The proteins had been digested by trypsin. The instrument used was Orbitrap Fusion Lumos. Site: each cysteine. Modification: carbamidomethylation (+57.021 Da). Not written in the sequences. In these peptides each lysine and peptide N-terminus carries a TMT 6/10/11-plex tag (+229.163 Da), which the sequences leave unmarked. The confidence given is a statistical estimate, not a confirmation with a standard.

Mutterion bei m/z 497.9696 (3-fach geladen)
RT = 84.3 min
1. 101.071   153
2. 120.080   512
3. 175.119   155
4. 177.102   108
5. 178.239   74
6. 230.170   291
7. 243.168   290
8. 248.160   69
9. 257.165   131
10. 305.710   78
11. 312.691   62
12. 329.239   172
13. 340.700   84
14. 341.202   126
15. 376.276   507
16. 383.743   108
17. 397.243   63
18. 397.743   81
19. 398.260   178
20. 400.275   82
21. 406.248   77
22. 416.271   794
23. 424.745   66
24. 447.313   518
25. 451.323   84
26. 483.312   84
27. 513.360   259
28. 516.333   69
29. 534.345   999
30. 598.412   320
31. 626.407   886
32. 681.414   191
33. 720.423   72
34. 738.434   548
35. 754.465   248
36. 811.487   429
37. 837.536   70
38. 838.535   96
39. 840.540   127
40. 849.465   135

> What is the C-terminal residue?
K, that is, lysine.

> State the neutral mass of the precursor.
Applying (m/z − 1.00728) × 3 yields 1490.887 Da.

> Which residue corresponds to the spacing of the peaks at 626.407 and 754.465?
Subtraction gives 128.058, which matches the residue mass of glutamine (Q) (128.059).

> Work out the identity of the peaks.
- 376.276: y(1) +K
- 447.313: y(2) +A
- 534.345: y(3) +S
- 681.414: y(4) +F
- 738.434: y(5) +G
- 329.239: b(1) +V
- 416.271: b(2) +S
- 626.407: b(4) +PI
- 754.465: b(5) +Q
- 811.487: b(6) +G
- 516.333: y(3)-18
- 720.423: y(5)-18
- 849.465: y(6)-17
- 424.745: y(6)-18^2+
- 398.260: b(2)-18
- 598.412: a(4)
- 101.071: immonium Q
- 120.080: immonium F
- 230.170: tag ion

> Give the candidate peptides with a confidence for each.
1. VSPIQGFSAK, probability 99%

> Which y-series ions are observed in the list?
y1, y2, y3, y4 and y5.